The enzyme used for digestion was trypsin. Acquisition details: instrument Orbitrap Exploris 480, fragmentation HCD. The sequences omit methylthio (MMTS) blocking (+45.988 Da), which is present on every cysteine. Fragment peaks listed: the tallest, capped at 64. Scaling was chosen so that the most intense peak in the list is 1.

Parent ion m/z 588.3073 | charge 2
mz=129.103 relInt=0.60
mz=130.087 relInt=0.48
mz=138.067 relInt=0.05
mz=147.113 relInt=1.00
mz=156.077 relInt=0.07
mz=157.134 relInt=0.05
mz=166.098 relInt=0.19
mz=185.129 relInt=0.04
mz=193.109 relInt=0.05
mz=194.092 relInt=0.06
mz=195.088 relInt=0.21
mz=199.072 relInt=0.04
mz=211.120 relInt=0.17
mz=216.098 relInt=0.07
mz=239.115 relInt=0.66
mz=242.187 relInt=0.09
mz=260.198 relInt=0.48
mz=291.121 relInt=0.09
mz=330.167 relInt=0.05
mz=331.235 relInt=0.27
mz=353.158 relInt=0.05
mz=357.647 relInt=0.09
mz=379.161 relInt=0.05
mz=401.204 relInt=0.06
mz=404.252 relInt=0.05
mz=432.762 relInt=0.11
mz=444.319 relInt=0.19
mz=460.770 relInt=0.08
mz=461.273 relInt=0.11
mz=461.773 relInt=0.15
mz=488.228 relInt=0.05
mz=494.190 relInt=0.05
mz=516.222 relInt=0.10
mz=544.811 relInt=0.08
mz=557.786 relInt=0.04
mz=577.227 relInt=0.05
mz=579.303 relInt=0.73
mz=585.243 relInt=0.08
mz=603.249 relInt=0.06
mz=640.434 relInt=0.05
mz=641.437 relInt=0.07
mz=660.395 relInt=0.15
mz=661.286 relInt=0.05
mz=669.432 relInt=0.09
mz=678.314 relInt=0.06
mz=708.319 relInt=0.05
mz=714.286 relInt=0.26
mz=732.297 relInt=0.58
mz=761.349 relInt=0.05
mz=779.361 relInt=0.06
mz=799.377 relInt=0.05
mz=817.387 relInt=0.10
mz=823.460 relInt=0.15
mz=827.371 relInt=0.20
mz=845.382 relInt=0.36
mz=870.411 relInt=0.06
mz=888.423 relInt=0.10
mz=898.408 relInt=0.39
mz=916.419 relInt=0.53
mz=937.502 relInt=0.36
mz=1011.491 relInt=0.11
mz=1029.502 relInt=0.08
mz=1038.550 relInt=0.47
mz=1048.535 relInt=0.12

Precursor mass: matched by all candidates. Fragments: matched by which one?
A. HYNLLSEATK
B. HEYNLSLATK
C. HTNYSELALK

Candidate C: HTNYSELALK. How many b and y ions does each candidate match? 3 for A, 3 for B and 16 for C.

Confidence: almost certain
Labelled peaks: [(147.113, "y1"), (260.198, "y2"), (331.235, "y3"), (444.319, "y4"), (660.395, "y6"), (823.460, "y7"), (937.502, "y8"), (1038.550, "y9"), (239.115, "b2"), (353.158, "b3"), (516.222, "b4"), (603.249, "b5"), (732.297, "b6"), (845.382, "b7"), (916.419, "b8"), (1029.502, "b9"), (129.103, "y1-18"), (130.087, "y1-17"), (242.187, "y2-18"), (585.243, "b5-18"), (714.286, "b6-18"), (357.647, "b6-18^2+"), (827.371, "b7-18"), (898.408, "b8-18"), (1011.491, "b9-18"), (211.120, "a2"), (488.228, "a4"), (817.387, "a7"), (888.423, "a8"), (579.303, "precursor-18^2+"), (157.134, "int LA-28"), (185.129, "int LA"), (216.098, "int TN"), (330.167, "int SEL"), (379.161, "int TNY"), (401.204, "int SELA"), (494.190, "int NYSE")]